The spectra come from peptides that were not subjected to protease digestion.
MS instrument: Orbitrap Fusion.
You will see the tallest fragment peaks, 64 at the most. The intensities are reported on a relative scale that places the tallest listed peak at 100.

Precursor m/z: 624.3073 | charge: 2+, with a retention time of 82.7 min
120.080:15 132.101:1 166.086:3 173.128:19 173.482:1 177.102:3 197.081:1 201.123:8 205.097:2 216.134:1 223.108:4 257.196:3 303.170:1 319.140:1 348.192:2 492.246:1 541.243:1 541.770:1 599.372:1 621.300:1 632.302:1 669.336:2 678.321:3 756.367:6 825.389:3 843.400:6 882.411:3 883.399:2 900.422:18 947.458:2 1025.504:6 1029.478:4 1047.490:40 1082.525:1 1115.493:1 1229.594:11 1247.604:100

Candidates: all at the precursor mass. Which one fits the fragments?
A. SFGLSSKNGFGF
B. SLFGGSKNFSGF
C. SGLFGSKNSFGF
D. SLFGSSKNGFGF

SLFGSSKNGFGF, listed as D.

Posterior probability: 99%
Fragment matches:
y1	166.086
y2	223.108
y5	541.243
y6	669.336
y7	756.367
y8	843.400
y9	900.422
y10	1047.490
b2	201.123
b3	348.192
b5	492.246
b10	1025.504
b11	1082.525
b11^2	541.770
y2-18	205.097
y8-18	825.389
y9-18	882.411
y9-17	883.399
y10-18	1029.478
a2	173.128
precursor	1247.604
internal SK	216.134
internal NGF	319.140
immonium F	120.080